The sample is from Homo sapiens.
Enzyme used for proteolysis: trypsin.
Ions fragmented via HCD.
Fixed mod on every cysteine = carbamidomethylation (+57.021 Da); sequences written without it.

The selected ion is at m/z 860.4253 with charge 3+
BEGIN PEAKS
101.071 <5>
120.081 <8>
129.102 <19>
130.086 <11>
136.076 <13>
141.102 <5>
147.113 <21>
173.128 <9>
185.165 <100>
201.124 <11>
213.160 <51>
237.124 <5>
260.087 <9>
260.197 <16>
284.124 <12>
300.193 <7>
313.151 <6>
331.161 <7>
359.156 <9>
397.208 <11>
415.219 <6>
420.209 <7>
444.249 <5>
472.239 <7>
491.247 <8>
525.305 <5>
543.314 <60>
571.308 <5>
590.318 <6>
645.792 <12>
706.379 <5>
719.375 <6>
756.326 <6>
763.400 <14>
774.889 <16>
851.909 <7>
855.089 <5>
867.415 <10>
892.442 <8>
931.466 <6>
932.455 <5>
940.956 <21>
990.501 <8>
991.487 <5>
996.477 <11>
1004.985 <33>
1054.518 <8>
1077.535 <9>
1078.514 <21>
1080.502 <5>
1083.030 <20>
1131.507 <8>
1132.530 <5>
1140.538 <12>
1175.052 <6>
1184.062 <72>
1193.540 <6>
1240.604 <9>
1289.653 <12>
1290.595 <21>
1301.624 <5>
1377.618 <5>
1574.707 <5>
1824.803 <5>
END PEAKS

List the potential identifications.
VLSN(+0.98)GVQFSRISPDGEEGYPGELK (99%)

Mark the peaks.
m/z 101.071: immonium Q
m/z 120.081: immonium F
m/z 129.102: y1-H2O
m/z 130.086: y1-NH3
m/z 136.076: immonium Y
m/z 147.113: y1
m/z 173.128: internal LS-CO
m/z 185.165: a2
m/z 201.124: internal LS
m/z 213.160: b2
m/z 260.087: internal SN(+0.98)G
m/z 260.197: y2
m/z 284.124: internal PGE
m/z 300.193: b3
m/z 359.156: internal SN(+0.98)GV
m/z 397.208: b4-H2O
m/z 415.219: b4
m/z 444.249: a5
m/z 472.239: b5
m/z 525.305: y5-H2O
m/z 543.314: y5
m/z 571.308: b6
m/z 645.792: y12++
m/z 706.379: y6
m/z 763.400: y7
m/z 867.415: y16++
m/z 892.442: y8
m/z 940.956: y17++
m/z 996.477: y18-NH3++
m/z 1004.985: y18++
m/z 1054.518: y19++
m/z 1078.514: y10
m/z 1083.030: y20++
m/z 1140.538: y21++
m/z 1175.052: y22-H2O++
m/z 1184.062: y22++
m/z 1193.540: y11
m/z 1240.604: y23++
m/z 1290.595: y12
m/z 1377.618: y13

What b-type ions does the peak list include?
b2, b3, b4, b5 and b6.

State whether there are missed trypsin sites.
Total missed: 1 (after R10).